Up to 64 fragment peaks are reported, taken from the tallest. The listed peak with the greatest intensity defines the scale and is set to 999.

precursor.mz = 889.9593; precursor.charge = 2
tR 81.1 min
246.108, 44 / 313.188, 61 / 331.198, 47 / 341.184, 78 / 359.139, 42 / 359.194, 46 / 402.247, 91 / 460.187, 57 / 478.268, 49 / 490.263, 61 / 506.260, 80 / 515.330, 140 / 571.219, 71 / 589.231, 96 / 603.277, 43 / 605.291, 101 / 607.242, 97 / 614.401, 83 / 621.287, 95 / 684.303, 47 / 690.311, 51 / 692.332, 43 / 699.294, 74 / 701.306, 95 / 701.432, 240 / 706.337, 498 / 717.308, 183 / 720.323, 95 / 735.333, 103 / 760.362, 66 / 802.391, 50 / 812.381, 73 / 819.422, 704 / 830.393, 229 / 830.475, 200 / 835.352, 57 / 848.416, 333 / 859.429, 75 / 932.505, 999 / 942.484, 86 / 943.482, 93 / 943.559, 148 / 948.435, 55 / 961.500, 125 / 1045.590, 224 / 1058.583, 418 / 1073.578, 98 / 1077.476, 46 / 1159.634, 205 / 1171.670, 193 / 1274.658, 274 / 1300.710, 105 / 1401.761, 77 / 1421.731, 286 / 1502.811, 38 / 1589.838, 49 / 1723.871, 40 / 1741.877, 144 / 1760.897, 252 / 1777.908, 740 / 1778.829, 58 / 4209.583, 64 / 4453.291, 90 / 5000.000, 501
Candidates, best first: {"GMSTTEIDLESVLQVR picked at isotope +1": "90%"}
Chemical formula: C74H128N20O28S
Monoisotopic mass: 1776.8928 Da
Order taken from the database: G1-M2, Q14-R16
Ion assignments: b4-H2O (359.139), y3 (402.247), b5-H2O (460.187), y4 (515.330), b6-H2O (589.231), b6 (607.242), y5 (614.401), a7 (692.332), y6 (701.432), b7 (720.323), y7 (830.475), b8 (835.352), y8 (943.559), b9 (948.435), y9 (1058.583), b10 (1077.476), y10 (1171.670), y11 (1300.710), y12 (1401.761), y13 (1502.811), y14 (1589.838), parent (1777.908)
Likely also present: SGTIFDNIIITDSVQR, charge 2, m/z 889.97; its peaks: b3 (246.108), b4 (359.194), b5 (506.260), b6 (621.287), b7 (735.333), b8 (848.416), b9 (961.500)

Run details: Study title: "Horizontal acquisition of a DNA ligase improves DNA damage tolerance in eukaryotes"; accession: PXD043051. The origin of the sample is Adineta vaga. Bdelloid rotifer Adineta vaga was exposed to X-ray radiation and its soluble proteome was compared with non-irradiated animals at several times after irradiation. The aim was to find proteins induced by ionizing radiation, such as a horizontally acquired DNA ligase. Digested with trypsin. The instrument was timsTOF Pro.